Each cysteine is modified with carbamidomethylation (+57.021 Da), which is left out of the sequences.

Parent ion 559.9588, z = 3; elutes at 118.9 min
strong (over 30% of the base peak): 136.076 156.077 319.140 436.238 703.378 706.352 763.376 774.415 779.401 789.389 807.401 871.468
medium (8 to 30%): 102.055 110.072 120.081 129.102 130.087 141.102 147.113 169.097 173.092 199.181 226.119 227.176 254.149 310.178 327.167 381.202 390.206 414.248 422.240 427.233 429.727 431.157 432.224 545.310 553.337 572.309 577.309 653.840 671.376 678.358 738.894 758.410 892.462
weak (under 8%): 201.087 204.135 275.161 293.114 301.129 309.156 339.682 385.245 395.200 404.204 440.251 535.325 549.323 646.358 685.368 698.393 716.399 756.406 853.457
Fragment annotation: 102.06 = E immonium, 110.07 = H immonium, 136.08 = Y immonium, 141.10 = int. PA-CO, 156.08 = y1, 169.10 = int. PA, 199.18 = int. IL-CO, 226.12 = int. PAG, 227.18 = int. IL, 293.11 = int. YE, 301.13 = y2-H2O, 319.14 = y2, 327.17 = int. TPAG, 385.25 = int. GTIL, 395.20 = b7-H2O++, 404.20 = b7++, 414.25 = b4, 427.23 = y8-H2O++, 432.22 = y3, 436.24 = y8++, 440.25 = int. PAGTI, 545.31 = y4, 553.34 = int. PAGTIL, 577.31 = b5, 646.36 = y5, 678.36 = a6, 685.37 = y6-H2O, 703.38 = y6, 706.35 = b6, 756.41 = y7-H2O, 774.42 = y7, 779.40 = a7, 789.39 = b7-H2O, 807.40 = b7, 853.46 = y8-H2O, 871.47 = y8
Proposed peptides:
1) SRGIYETPAGTILYH (almost certain)
Formula: C76H116N20O23 | Error: +1.4 ppm | Matched intensity: 74% | Backbone bonds with an ion: 11 of 14 | Protein match: Argininosuccinate synthase (ASS1, P00966) | Position in protein: 278-292 | Species: Homo sapiens

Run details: Taxon: Homo sapiens. The sample: method: Q Exactive, LC-MS/MS. Fragmentation used: HCD.